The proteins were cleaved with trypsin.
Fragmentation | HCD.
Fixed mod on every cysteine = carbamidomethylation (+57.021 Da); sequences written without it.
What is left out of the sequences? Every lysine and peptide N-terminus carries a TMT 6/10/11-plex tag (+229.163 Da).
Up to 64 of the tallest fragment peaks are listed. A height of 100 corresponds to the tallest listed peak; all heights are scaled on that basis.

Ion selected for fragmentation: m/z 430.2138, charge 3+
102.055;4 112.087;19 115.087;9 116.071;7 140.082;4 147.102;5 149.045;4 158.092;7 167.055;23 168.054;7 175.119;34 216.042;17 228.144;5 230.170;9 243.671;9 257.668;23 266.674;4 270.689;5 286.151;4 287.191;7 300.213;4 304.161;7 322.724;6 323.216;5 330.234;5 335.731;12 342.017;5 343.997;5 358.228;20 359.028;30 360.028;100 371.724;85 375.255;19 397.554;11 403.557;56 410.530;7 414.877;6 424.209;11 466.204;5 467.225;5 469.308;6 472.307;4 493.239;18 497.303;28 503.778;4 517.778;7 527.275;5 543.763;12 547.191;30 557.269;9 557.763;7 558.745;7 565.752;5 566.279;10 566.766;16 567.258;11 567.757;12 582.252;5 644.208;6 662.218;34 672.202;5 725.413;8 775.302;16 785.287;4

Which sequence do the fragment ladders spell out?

A precursor at m/z 430.2138 with charge 3+ means a neutral mass of 1287.620 Da.

y series (read from the C-terminus; start 19.018, water plus a proton):
y1 175.119: +156.101 = R
y2 304.161: +129.042 = E
y3 547.191: +243.030 = Y(+79.97)
y4 662.218: +115.027 = D
y5 775.302: +113.084 = L/I
Delta (MH+ - last y): 513.32 = a gap that may be Q + R, after taking off the terminal +229.16 (this step gives no order)

Partial sequence: [gap 513.32]LDY(+79.97)ER. Each L may be isoleucine.

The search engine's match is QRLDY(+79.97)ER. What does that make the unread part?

513.32 Da is (+229.16)-QR, whose residues add up to 513.323.
Calculated mass 1287.618 Da; observed 1287.620 Da.

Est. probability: 0.99
Assignments: 102.06 is imm. E, 112.09 is imm. R-NH3, 158.09 is y1-NH3, 175.12 is y1, 216.04 is imm. Y(ph), 230.17 is tag ion, 257.67 is b2++, 286.15 is y2-H2O, 304.16 is y2, 330.23 is a1, 358.23 is b1, 371.72 is b4++, 397.55 is prec-H3PO4+++, 424.21 is prec-H2O+++, 466.20 is y6++, 493.24 is b5++, 497.30 is b2-NH3, 547.19 is y3, 557.76 is b6++, 644.21 is y4-H2O, 662.22 is y4, 725.41 is b4-NH3, 775.30 is y5